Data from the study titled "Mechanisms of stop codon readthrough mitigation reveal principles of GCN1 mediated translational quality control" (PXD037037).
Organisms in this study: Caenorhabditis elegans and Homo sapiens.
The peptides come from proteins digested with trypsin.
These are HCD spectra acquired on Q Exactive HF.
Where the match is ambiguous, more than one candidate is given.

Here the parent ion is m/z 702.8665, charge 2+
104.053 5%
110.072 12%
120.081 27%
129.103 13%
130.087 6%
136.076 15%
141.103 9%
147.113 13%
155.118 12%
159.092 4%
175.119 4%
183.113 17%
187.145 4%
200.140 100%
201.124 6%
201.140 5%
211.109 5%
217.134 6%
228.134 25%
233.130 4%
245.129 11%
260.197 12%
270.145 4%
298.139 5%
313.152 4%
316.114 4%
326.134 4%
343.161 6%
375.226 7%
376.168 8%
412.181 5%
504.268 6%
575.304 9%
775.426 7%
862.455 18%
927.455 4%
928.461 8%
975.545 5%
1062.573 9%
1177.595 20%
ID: NIDSLSSLAEDLK
Reliability: 0.99
Alternatives: none found
PTMs: none
Monoisotopic mass: 1403.7144 Da
From protein: WSN domain-containing protein (moa-1, C3JXD8)
Species: Caenorhabditis elegans
Observed mass: 1403.718 Da
Peak assignments:
147.113,y1
260.197,y2
375.226,y3
504.268,y4
575.304,y5
775.426,y7
862.455,y8
975.545,y9
1062.573,y10
1177.595,y11
228.134,b2
343.161,b3
129.103,y1-H2O
130.087,y1-NH3
211.109,b2-NH3
326.134,b3-NH3
412.181,b4-H2O
200.140,a2
183.113,internal SL-H2O
201.124,internal SL
316.114,internal AED